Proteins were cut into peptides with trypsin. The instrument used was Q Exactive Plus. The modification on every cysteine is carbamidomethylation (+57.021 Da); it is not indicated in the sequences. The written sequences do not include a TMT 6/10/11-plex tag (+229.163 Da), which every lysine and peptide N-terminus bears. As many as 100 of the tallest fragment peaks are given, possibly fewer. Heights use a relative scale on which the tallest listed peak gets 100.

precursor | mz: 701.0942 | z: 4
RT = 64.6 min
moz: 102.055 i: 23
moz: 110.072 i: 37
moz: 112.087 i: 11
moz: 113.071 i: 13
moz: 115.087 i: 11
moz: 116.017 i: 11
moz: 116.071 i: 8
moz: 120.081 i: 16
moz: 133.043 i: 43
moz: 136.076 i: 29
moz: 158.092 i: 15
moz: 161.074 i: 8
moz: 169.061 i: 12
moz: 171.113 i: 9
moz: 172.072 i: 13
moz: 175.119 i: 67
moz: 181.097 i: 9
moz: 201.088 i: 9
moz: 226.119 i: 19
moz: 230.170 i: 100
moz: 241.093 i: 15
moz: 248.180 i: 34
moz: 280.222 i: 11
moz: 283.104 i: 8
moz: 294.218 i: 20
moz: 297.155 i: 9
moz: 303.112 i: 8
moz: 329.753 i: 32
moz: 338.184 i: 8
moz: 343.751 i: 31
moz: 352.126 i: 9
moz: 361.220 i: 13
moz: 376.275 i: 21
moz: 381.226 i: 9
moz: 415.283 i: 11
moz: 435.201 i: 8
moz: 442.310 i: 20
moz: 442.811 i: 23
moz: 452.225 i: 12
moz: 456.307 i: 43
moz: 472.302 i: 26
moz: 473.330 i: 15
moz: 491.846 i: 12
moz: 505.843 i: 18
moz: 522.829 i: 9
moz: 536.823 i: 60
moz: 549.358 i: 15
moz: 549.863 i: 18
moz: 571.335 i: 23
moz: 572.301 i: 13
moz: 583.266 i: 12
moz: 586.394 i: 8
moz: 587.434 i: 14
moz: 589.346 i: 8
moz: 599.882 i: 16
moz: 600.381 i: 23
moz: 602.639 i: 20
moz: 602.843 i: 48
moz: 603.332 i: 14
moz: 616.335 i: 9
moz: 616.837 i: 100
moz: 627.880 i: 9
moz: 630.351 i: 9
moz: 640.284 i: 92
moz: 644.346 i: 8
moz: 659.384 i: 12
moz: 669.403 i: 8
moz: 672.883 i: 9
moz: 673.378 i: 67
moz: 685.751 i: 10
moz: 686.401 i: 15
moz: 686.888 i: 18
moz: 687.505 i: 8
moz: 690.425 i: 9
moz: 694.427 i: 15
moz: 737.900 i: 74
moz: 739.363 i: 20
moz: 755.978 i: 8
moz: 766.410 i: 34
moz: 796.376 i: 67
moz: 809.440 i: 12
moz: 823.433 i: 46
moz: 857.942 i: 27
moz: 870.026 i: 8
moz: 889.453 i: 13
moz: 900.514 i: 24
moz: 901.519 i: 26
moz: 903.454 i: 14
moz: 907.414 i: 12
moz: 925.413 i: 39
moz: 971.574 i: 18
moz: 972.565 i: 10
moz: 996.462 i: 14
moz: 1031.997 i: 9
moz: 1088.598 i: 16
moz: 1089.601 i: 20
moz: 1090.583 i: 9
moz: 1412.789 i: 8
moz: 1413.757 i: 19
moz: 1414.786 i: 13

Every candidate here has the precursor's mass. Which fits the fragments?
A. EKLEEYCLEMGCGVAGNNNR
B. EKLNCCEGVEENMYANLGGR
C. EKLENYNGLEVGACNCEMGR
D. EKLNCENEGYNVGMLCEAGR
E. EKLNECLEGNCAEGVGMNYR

E, which is EKLNECLEGNCAEGVGMNYR. b and y ions that find a matching peak: 2 for A, 3 for B, 3 for C, 4 for D and 18 for E.

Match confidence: 0.90
Also possible: KELNECLEGNCAEGVGMNYR (confidence 0.05)
Ions assigned for the leading candidate:
ion	m/z
y1+	175.119
y2+	338.184
y3+	452.225
y4+	583.266
y5+	640.284
y7+	796.376
y8+	925.413
y9+	996.462
b3++	415.283
b4++	472.302
b5++	536.823
b6++	616.837
b7++	673.378
b8++	737.900
b9++	766.410
b10++	823.433
b11++	903.454
b14++	1031.997
y1-NH3+	158.092
y3-NH3+	435.201
y8-H2O+	907.414
internal GMN	303.112
Imm-E	102.055
Imm-R-NH3	112.087
Imm-C(cam)	133.043
Imm-Y	136.076
whole tag	230.170